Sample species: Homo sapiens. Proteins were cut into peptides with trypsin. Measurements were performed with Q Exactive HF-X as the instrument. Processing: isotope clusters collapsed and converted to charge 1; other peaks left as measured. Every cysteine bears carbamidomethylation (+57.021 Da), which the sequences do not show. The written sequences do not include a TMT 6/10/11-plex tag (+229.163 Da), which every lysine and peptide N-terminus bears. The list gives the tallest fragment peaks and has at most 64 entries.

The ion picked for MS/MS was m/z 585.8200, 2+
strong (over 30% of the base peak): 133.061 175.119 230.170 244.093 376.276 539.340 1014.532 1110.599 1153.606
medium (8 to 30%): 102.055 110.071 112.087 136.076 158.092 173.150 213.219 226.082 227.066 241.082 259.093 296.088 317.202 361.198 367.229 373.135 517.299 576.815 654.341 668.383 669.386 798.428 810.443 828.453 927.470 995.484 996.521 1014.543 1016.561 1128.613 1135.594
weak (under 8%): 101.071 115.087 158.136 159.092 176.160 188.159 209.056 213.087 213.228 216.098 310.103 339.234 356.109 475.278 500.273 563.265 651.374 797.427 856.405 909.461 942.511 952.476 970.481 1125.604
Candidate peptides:
  HTADRWR, probability 0.80
  anything else, probability 0.20
Neutral mass: 1169.625 Da
Peak labels: 110.071 [imm(H)] | 112.087 [imm(R-NH3)] | 158.092 [y(1)-NH3] | 159.092 [imm(W)] | 175.119 [y(1)] | 230.170 [cleaved tag] | 339.234 [a(1)] | 361.198 [y(2)] | 367.229 [b(1)] | 500.273 [y(3)-NH3] | 517.299 [y(3)] | 576.815 [prec-H2O++] | 654.341 [b(4)] | 810.443 [b(5)] | 996.521 [b(6)]